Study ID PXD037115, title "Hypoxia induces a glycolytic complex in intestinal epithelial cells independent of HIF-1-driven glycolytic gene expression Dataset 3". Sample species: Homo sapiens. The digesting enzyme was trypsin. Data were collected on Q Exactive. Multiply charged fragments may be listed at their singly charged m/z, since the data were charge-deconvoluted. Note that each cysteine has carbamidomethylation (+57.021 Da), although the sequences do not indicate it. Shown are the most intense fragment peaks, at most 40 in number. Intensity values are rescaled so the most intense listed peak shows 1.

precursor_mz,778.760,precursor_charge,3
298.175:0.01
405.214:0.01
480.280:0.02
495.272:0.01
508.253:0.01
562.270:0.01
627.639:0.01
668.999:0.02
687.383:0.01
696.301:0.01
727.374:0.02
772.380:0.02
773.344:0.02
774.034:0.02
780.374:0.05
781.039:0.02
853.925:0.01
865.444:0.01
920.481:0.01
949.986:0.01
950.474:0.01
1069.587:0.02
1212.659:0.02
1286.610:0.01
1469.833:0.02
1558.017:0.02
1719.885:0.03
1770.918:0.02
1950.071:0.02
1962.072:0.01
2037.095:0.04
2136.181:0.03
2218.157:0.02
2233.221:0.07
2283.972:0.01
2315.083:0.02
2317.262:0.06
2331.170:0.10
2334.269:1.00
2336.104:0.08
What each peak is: y(12) 1469.833 | y(16) 1950.071 | y(17) 2037.095 | y(18) 2136.181 | y(19) 2233.221 | b(3) 298.175 | b(8) 865.444 | b(5)-H2O 480.280 | precursor 2334.269
Ranked matches: {"TPVSITEHPKINEWLTLVEK": "strong"}
Mods: none
Chemical formula: C107H172N26O32
Calculated monoisotopic mass: 2333.2631 Da
Explained intensity: 63%
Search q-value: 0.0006
From protein: Cytoplasmic dynein 1 heavy chain 1 (DYNC1H1, Q14204)
Organism: Homo sapiens
Stretches of unproven order: I5-H8, P9-K20